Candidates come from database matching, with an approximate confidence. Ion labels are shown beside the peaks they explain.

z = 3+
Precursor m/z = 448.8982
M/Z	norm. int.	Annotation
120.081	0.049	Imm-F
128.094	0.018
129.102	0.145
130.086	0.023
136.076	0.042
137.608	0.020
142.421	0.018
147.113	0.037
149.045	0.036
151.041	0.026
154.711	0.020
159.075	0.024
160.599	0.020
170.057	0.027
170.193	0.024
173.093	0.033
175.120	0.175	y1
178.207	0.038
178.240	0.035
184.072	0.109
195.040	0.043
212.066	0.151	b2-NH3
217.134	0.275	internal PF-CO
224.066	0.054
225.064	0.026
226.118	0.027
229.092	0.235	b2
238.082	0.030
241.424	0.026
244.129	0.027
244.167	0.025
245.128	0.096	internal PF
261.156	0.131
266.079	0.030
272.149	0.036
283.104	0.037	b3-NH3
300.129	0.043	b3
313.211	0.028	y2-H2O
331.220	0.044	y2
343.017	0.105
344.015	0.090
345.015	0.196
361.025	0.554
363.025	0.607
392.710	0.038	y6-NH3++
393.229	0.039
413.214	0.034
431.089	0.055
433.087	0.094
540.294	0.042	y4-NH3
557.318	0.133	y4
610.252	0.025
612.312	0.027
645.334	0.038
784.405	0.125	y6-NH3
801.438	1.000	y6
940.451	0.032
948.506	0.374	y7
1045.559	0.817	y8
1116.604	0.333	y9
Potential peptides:
1. NNAPFPFPERR, probability 99%
Chemical formula: C61H89N19O16
Error: -0.5 ppm
From protein: Uncharacterized protein LOC113496173 isoform X1 (LOC113496173, A0A7E5VRZ5)
Species: Trichoplusia ni
Observed mass: 1343.673 Da

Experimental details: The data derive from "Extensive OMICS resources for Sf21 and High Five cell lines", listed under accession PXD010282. Organisms in this study: Spodoptera frugiperda and Trichoplusia ni. The sample: strain: High Five; material: cells; extract: tryptic peptides, high pH reversed-phase prefractionated; method: MaxQuant Andromeda peak list, HCD FTMS. Proteins were proteolysed with trypsin. The peak lists were processed by MaxQuant, which moves fragments of known charge to their 1+ m/z.